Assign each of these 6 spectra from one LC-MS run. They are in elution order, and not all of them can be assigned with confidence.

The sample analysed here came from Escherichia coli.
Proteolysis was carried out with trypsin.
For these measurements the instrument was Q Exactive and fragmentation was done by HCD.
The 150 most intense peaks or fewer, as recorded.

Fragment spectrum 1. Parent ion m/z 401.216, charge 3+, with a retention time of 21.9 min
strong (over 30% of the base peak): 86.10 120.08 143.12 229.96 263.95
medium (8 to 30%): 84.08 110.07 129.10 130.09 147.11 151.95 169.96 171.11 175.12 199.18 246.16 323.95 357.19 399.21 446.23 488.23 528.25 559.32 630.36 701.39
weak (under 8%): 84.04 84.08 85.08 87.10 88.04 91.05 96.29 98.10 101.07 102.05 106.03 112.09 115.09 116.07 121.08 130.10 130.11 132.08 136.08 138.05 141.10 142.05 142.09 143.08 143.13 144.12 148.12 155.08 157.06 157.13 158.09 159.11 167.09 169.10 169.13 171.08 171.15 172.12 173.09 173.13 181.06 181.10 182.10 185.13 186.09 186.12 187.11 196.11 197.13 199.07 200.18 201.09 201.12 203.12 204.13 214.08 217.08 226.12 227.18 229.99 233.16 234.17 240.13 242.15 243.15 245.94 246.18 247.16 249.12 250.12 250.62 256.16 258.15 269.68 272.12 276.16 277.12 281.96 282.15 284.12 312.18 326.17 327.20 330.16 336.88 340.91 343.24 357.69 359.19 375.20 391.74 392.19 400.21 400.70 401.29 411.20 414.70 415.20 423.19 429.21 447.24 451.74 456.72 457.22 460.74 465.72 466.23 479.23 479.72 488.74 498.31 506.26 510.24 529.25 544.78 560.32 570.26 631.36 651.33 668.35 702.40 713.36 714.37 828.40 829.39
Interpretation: LIFDK[Carbamidomethyl]ESHR (leaning, 75%)
Fragment ions: [(84.04, "immonium E-H2O"), (86.10, "immonium L/I"), (87.10, "immonium L/I isotope"), (88.04, "immonium D"), (102.05, "immonium E"), (110.07, "immonium H"), (112.09, "immonium R-NH3"), (120.08, "immonium F"), (121.08, "immonium F isotope"), (158.09, "y1-NH3"), (175.12, "y1"), (199.18, "a2"), (200.18, "a2 isotope"), (227.18, "b2"), (312.18, "y2"), (357.19, "y5++"), (357.69, "y5++ isotope"), (399.21, "y3"), (400.21, "y3 isotope"), (414.70, "y6++"), (415.20, "y6++ isotope"), (479.23, "y7-H2O++"), (479.72, "y7-NH3++"), (488.23, "y7++"), (488.74, "y7++ isotope"), (510.24, "y4-H2O"), (528.25, "y4"), (529.25, "y4 isotope"), (544.78, "y8++"), (713.36, "y5"), (714.37, "y5 isotope"), (828.40, "y6"), (829.39, "y6 isotope")]

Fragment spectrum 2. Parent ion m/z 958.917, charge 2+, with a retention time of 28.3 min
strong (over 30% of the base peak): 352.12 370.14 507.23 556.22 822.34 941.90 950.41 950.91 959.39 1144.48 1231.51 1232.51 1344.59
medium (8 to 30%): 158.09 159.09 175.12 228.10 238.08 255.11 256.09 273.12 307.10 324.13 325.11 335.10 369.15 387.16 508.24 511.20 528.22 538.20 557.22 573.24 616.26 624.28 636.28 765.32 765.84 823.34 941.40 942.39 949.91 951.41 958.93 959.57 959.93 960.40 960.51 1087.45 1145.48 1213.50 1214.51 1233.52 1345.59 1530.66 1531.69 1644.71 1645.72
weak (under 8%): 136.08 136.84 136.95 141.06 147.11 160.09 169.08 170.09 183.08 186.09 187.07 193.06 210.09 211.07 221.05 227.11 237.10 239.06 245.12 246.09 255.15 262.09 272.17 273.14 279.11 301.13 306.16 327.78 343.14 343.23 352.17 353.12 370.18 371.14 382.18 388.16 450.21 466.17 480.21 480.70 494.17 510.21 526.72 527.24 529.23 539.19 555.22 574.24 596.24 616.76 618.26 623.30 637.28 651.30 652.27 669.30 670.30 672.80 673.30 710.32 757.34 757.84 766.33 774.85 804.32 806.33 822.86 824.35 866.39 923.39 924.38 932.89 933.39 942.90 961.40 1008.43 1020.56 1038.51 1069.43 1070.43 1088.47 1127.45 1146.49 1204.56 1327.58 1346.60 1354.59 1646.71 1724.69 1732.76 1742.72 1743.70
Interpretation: [Carbamidomethyl]-QSNWLSGQHGEEGGSMR (fairly confident, 85%)
Fragment ions: [(158.09, "a1"), (159.09, "immonium W"), (160.09, "immonium W isotope"), (175.12, "y1"), (186.09, "b1"), (187.07, "GE internal"), (245.12, "a2"), (255.11, "b2-H2O"), (256.09, "b2-NH3"), (273.12, "b2"), (301.13, "NW internal"), (306.16, "y2"), (324.13, "HGE internal"), (369.15, "b3-H2O"), (370.14, "b3-NH3"), (371.14, "b3-NH3 isotope"), (387.16, "b3"), (388.16, "SNW internal"), (450.21, "y4"), (480.21, "y9++"), (507.23, "y5"), (508.24, "y5 isotope"), (555.22, "b4-H2O"), (556.22, "b4-NH3"), (557.22, "b4-NH3 isotope"), (573.24, "b4"), (574.24, "b4 isotope"), (616.26, "y12++"), (616.76, "y12++ isotope"), (618.26, "y6-H2O"), (636.28, "y6"), (637.28, "y6 isotope"), (669.30, "b5-NH3"), (670.30, "b5-NH3 isotope"), (672.80, "y13++"), (673.30, "y13++ isotope"), (757.34, "y14-NH3++"), (757.84, "y14-NH3++ isotope"), (765.32, "y7"), (765.84, "y14++"), (804.32, "y8-H2O"), (806.33, "b15++"), (822.34, "y8"), (822.86, "y15++"), (823.34, "y8 isotope"), (824.35, "y8 2nd isotope"), (866.39, "y16++"), (941.40, "b8-NH3"), (949.91, "precursor-H2O++"), (950.41, "precursor-NH3++"), (950.91, "precursor-NH3++ isotope"), (951.41, "precursor-NH3++ 2nd isotope"), (1070.43, "y10-NH3"), (1087.45, "y10"), (1127.45, "y11-NH3"), (1144.48, "y11"), (1145.48, "y11 isotope"), (1146.49, "y11 2nd isotope"), (1213.50, "y12-H2O"), (1214.51, "y12-H2O isotope"), (1231.51, "y12"), (1232.51, "y12 isotope"), (1233.52, "y12 2nd isotope"), (1327.58, "y13-NH3"), (1344.59, "y13"), (1345.59, "y13 isotope"), (1346.60, "y13 2nd isotope"), (1530.66, "y14"), (1644.71, "y15"), (1645.72, "y15 isotope"), (1646.71, "y15 2nd isotope"), (1724.69, "b16-H2O"), (1742.72, "b16")]

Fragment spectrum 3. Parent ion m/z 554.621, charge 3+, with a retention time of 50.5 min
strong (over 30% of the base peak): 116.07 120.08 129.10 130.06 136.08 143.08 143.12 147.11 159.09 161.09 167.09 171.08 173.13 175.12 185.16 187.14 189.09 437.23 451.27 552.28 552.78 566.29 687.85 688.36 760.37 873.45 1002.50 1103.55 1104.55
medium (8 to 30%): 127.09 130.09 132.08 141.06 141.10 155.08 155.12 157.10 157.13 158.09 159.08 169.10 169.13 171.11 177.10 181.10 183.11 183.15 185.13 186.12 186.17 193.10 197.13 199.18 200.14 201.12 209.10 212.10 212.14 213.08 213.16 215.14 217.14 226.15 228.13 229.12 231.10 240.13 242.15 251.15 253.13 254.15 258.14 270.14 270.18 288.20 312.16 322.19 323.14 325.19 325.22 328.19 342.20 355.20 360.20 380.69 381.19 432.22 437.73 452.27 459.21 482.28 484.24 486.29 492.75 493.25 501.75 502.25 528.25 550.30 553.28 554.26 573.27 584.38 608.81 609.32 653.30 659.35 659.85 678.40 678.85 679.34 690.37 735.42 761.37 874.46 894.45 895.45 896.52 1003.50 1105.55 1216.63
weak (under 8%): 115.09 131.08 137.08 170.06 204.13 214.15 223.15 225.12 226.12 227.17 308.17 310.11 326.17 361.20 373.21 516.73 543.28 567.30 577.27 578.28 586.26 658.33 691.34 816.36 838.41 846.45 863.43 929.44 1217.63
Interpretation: STVGTITEIH[Carbamidomethyl]DYLR (leaning, 75%)
Fragment ions: [(136.08, "immonium Y"), (137.08, "immonium Y isotope"), (158.09, "y1-NH3"), (161.09, "a2"), (171.08, "b2-H2O"), (175.12, "y1"), (189.09, "b2"), (240.13, "TVG-H2O internal"), (258.14, "TVG internal"), (270.14, "b3-H2O"), (288.20, "y2"), (373.21, "GTIT internal"), (380.69, "y5++"), (381.19, "y5++ isotope"), (437.23, "y6++"), (437.73, "y6++ isotope"), (451.27, "y3"), (452.27, "y3 isotope"), (492.75, "y7-H2O++"), (493.25, "y7-H2O++ isotope"), (501.75, "y7++"), (502.25, "y7++ isotope"), (543.28, "y8-H2O++"), (552.28, "y8++"), (552.78, "y8++ isotope"), (553.28, "y8++ 2nd isotope"), (566.29, "y4"), (567.30, "y4 isotope"), (586.26, "IH[Carbamidomethyl]DY internal"), (608.81, "y9++"), (609.32, "y9++ isotope"), (659.35, "y10++"), (659.85, "y10++ isotope"), (678.85, "y11-H2O++"), (679.34, "y11-H2O++ isotope"), (687.85, "y11++"), (688.36, "y11++ isotope"), (760.37, "y5"), (761.37, "y5 isotope"), (873.45, "y6"), (874.46, "y6 isotope"), (1002.50, "y7"), (1003.50, "y7 isotope"), (1103.55, "y8"), (1104.55, "y8 isotope"), (1105.55, "y8 2nd isotope"), (1216.63, "y9"), (1217.63, "y9 isotope")]

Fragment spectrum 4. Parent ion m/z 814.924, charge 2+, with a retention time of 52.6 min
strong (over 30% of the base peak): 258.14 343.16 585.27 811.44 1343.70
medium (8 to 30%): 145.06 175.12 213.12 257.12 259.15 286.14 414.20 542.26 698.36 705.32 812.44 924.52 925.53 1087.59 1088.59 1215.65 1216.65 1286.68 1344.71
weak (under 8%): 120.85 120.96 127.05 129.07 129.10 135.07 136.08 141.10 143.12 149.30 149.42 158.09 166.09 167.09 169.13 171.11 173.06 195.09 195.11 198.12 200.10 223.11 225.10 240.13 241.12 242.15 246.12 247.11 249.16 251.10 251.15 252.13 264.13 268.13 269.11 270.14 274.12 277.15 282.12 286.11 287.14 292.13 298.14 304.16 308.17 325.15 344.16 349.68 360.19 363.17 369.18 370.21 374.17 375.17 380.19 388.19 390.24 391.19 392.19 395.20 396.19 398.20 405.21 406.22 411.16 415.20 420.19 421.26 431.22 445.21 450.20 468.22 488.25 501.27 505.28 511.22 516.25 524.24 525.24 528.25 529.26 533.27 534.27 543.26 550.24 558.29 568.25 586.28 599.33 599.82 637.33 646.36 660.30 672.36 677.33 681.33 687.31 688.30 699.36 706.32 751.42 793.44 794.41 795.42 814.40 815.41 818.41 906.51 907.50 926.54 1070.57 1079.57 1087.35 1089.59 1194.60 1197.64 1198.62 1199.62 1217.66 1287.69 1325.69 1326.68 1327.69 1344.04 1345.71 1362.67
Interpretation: [Carbamidomethyl]-DIGAQYIIIGHSER (fairly confident, 85%)
Fragment ions: [(129.07, "GA internal"), (136.08, "immonium Y"), (143.12, "IG-CO internal"), (145.06, "a1"), (158.09, "y1-NH3"), (167.09, "GH-CO internal"), (171.11, "IG internal"), (173.06, "b1"), (175.12, "y1"), (195.09, "GH internal"), (200.10, "AQ internal"), (225.10, "HS internal"), (242.15, "IGA internal"), (249.16, "YI-CO internal"), (257.12, "GAQ internal"), (258.14, "a2"), (259.15, "a2 isotope"), (264.13, "QY-CO internal"), (268.13, "b2-H2O"), (277.15, "YI internal"), (282.12, "GHS internal"), (286.14, "b2"), (287.14, "b2 isotope"), (292.13, "QY internal"), (304.16, "y2"), (308.17, "IGH internal"), (325.15, "b3-H2O"), (343.16, "b3"), (344.16, "b3 isotope"), (363.17, "AQY internal"), (370.21, "IGAQ internal"), (374.17, "y3-NH3"), (390.24, "YII internal"), (391.19, "y3"), (392.19, "y3 isotope"), (395.20, "IGHS internal"), (396.19, "b4-H2O"), (405.21, "QYI internal"), (411.16, "GHSE internal"), (414.20, "b4"), (415.20, "b4 isotope"), (420.19, "GAQY internal"), (421.26, "IIGH internal"), (511.22, "y4-NH3"), (524.24, "b5-H2O"), (528.25, "y4"), (529.26, "y4 isotope"), (542.26, "b5"), (543.26, "b5 isotope"), (568.25, "y5-NH3"), (585.27, "y5"), (586.28, "y5 isotope"), (599.33, "y10-H2O++"), (599.82, "y10-H2O++ isotope"), (672.36, "y12++"), (677.33, "a6"), (681.33, "y6-NH3"), (687.31, "b6-H2O"), (698.36, "y6"), (699.36, "y6 isotope"), (705.32, "b6"), (706.32, "b6 isotope"), (793.44, "y7-H2O"), (794.41, "y7-NH3"), (811.44, "y7"), (812.44, "y7 isotope"), (818.41, "b7"), (906.51, "y8-H2O"), (907.50, "y8-NH3"), (924.52, "y8"), (925.53, "y8 isotope"), (926.54, "y8 2nd isotope"), (1070.57, "y9-NH3"), (1087.59, "y9"), (1088.59, "y9 isotope"), (1089.59, "y9 2nd isotope"), (1197.64, "y10-H2O"), (1198.62, "y10-NH3"), (1199.62, "y10-NH3 isotope"), (1215.65, "y10"), (1216.65, "y10 isotope"), (1217.66, "y10 2nd isotope"), (1286.68, "y11"), (1287.69, "y11 isotope"), (1325.69, "b12"), (1326.68, "y12-NH3"), (1327.69, "y12-NH3 isotope"), (1343.70, "y12"), (1344.71, "y12 isotope"), (1345.71, "y12 2nd isotope")]

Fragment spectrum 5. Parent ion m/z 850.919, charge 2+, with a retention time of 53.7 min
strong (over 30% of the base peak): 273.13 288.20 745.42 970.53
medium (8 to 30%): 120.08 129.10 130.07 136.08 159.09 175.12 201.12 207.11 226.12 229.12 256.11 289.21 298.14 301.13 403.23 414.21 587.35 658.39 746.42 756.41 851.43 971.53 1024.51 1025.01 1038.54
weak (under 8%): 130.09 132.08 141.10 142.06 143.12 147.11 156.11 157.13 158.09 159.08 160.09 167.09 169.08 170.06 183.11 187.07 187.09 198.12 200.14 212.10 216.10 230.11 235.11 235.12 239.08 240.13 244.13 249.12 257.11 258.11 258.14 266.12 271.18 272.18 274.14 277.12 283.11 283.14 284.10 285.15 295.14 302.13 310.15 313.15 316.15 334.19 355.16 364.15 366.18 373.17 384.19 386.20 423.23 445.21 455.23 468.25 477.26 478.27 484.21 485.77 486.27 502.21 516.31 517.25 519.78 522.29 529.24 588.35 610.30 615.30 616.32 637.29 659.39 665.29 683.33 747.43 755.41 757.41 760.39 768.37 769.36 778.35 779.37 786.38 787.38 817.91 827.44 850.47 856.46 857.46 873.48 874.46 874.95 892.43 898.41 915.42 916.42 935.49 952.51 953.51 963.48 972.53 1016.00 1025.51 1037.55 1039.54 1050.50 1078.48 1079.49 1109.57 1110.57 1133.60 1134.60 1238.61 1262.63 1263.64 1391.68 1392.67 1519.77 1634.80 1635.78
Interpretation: DISFEAPNAPHVFQ[Deamidated]K (fairly confident, 90%)
Fragment ions: [(120.08, "immonium F"), (129.10, "y1-H2O"), (130.09, "y1-NH3"), (147.11, "y1"), (201.12, "a2"), (229.12, "b2"), (258.14, "y2-H2O"), (298.14, "b3-H2O"), (316.15, "b3"), (423.23, "y3"), (445.21, "b4-H2O"), (519.78, "y9++"), (522.29, "y4"), (756.41, "y6"), (757.41, "y6 isotope"), (769.36, "b14-NH3++"), (827.44, "y7"), (1038.54, "y9"), (1039.54, "y9 isotope"), (1109.57, "y10"), (1110.57, "y10 isotope"), (1238.61, "y11")]

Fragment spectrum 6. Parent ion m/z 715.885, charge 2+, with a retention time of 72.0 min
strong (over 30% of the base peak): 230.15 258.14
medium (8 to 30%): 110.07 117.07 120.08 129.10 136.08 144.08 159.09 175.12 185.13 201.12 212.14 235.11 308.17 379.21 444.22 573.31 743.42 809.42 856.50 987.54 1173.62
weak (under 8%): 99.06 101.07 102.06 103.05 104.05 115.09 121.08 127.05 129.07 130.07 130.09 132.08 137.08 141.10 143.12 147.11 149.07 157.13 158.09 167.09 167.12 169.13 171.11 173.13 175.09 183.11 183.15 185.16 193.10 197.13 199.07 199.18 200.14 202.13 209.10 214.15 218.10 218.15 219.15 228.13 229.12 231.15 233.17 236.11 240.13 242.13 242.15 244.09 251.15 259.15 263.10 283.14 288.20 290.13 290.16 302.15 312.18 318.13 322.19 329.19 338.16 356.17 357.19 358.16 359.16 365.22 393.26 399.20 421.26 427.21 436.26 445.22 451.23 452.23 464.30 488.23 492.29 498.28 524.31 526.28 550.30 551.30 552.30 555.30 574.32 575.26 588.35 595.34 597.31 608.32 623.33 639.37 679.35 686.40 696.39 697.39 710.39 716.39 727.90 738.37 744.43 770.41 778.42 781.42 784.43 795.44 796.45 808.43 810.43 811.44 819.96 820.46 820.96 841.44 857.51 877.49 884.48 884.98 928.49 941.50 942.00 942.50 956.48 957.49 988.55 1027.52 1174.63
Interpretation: [Carbamidomethyl]-SIWMIGLHAFAK (leaning, 70%)
Fragment ions: [(104.05, "immonium M"), (110.07, "immonium H"), (117.07, "a1"), (120.08, "immonium F"), (121.08, "immonium F isotope"), (129.10, "y1-H2O"), (130.09, "y1-NH3"), (143.12, "IG-CO internal"), (147.11, "y1"), (159.09, "immonium W"), (171.11, "IG internal"), (200.14, "y2-H2O"), (201.12, "y2-NH3"), (202.13, "y2-NH3 isotope"), (209.10, "HA internal"), (218.15, "y2"), (230.15, "a2"), (231.15, "a2 isotope"), (240.13, "b2-H2O"), (251.15, "LH internal"), (258.14, "b2"), (259.15, "b2 isotope"), (290.13, "WM-CO internal"), (302.15, "MIG internal"), (308.17, "GLH internal"), (318.13, "WM internal"), (322.19, "LHA internal"), (356.17, "HAF internal"), (365.22, "y3"), (379.21, "GLHA internal"), (421.26, "IGLH internal"), (427.21, "HAFA internal"), (436.26, "y4"), (444.22, "b3"), (488.23, "WMIG internal"), (573.31, "y5"), (574.32, "y5 isotope"), (575.26, "b4"), (686.40, "y6"), (743.42, "y7"), (744.43, "y7 isotope"), (856.50, "y8"), (857.51, "y8 isotope"), (987.54, "y9"), (988.55, "y9 isotope"), (1173.62, "y10"), (1174.63, "y10 isotope")]